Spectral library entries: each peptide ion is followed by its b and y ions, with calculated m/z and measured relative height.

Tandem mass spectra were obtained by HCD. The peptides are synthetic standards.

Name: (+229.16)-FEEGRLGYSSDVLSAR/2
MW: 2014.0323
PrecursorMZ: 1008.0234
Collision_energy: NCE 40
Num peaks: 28
175.119 809 y1
246.156 130 y2
333.188 130 y3
377.239 220 b1
446.272 120 y4
506.281 270 b2
545.341 999 y5
635.324 230 b3
660.367 60 y6
678.343 20 b10++
690.865 130 y13++
692.345 100 b4
735.857 849 b11++
747.400 60 y7
755.386 60 y14++
785.391 120 b12++
819.908 30 y15++
834.432 90 y8
841.933 70 b13++
848.446 90 b5
885.449 40 b14++
920.968 30 b15++
997.495 50 y9
1054.516 170 y10
1167.600 160 y11
1470.706 290 b11
1769.891 30 b14
1840.928 40 b15

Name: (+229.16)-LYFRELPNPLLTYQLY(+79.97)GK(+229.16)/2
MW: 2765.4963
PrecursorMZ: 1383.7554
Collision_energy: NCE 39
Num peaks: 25
343.254 400 b1
376.276 729 y1
433.297 999 y2
506.318 320 b2
653.386 160 b3
676.327 619 y3
680.385 70 b9++
736.927 200 b10++
789.411 470 y4
793.469 230 b11++
809.487 250 b4
843.993 230 b12++
925.524 60 b13++
938.530 350 b5
989.554 240 b14++
1046.096 80 b15++
1051.614 330 b6
1080.533 280 y6
1181.581 250 y7
1262.709 340 b8
1294.665 90 y8
1472.846 60 b10
1504.801 90 y10
1585.930 60 b11
1715.897 40 y12

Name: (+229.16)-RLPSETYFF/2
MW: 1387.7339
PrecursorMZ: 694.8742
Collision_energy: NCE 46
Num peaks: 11
166.086 440 y1
313.155 230 y2
342.224 210 b4++
386.271 889 b1
406.745 999 b5++
457.269 250 b6++
499.355 170 b2
538.801 50 b7++
683.440 140 b4
812.483 799 b5
913.530 280 b6

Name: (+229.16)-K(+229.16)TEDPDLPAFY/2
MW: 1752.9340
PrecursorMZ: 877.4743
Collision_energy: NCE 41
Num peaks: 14
182.081 50 y1
329.150 120 y2
497.239 20 y4
515.303 40 b5++
572.816 999 b6++
587.428 130 b1
629.358 90 b7++
677.885 40 b8++
688.476 30 b2
817.518 70 b3
932.545 390 b4
1029.598 10 b5
1144.625 240 b6
1257.709 20 b7

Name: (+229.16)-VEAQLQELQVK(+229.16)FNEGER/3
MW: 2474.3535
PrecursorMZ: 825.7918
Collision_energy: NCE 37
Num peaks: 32
175.119 549 y1
304.162 30 y2
329.239 410 b1
361.183 350 y3
458.281 579 b2
490.226 80 y4
529.318 420 b3
554.801 50 y7++
657.377 999 b4
668.365 40 y9++
724.907 100 y10++
751.337 170 y6
770.461 390 b5
853.457 30 y12++
863.019 40 b11++
898.520 210 b6
909.999 40 y13++
974.029 30 y14++
1009.547 90 y15++
1027.562 300 b7
1074.068 80 y16++
1108.595 150 y7
1140.646 110 b8
1151.128 100 b16++
1207.663 120 y8
1268.705 60 b9
1335.722 110 y9
1367.773 50 b10
1448.806 110 y10
1577.849 80 y11
1705.907 60 y12
1818.991 50 y13

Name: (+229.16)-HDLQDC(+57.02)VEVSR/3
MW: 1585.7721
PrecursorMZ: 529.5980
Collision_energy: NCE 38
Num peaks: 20
175.119 130 y1
184.118 70 b1++
241.632 320 b2++
262.151 140 y2
298.174 140 b3++
361.219 270 y3
362.203 180 b4++
367.229 220 b1
419.716 290 b5++
482.256 999 b2
490.262 689 y4
499.732 30 b6++
589.330 350 y5
595.340 420 b3
723.399 80 b4
749.361 270 y6
838.426 130 b5
864.388 290 y7
992.447 40 y8
998.456 10 b6

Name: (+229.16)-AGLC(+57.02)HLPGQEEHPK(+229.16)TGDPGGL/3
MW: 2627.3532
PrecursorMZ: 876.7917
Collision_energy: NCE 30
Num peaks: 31
301.207 91 b1
343.198 477 y4
358.229 68 b2
384.705 409 b5++
441.247 250 b6++
471.313 114 b3
535.806 91 y9++
582.313 114 b9++
604.335 136 y10++
631.344 318 b4
646.835 159 b10++
668.857 45 y11++
711.356 295 b11++
768.402 590 b5
779.885 522 b12++
797.407 45 y13++
825.918 45 y14++
828.412 68 b13++
874.444 885 y15++
881.486 999 b6
930.986 159 y16++
973.552 68 y8
1070.604 750 y9
1079.531 68 y18++
1143.589 477 b17++
1164.584 91 y20++
1207.663 114 y10
1292.662 68 b10
1336.706 68 y11
1421.704 114 b11
1747.881 68 y15

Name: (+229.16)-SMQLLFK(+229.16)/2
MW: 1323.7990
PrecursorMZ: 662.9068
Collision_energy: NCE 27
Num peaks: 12
317.202 659 b1
376.276 899 y1
448.243 440 b2
523.344 999 y2
576.301 739 b3
636.428 769 y3
689.385 829 b4
749.512 400 y4
802.469 589 b5
877.571 260 y5
949.538 270 b6
1008.611 240 y6

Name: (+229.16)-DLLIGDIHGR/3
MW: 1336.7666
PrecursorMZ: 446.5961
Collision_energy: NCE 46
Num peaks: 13
175.119 280 y1
185.103 120 y3++
232.140 180 y2
345.197 999 b1
369.199 150 y3
458.281 589 b2
482.283 140 y4
571.365 210 b3
597.310 20 y5
654.332 70 y6
684.449 10 b4
767.416 10 y7
856.498 20 b6

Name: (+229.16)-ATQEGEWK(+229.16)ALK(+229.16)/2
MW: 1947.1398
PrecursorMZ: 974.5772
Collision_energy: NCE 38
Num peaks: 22
301.207 420 b1
376.276 999 y1
402.255 270 b2
489.360 250 y2
530.314 260 b3
552.371 140 y5++
560.397 290 y3
645.403 90 y7++
659.356 260 b4
694.882 170 b8++
716.378 130 b5
730.401 240 b9++
773.953 90 y9++
786.943 190 b10++
824.477 150 y10++
845.420 300 b6
917.655 240 y4
1031.500 200 b7
1103.734 200 y5
1289.798 210 y7
1388.757 170 b8
1546.899 130 y9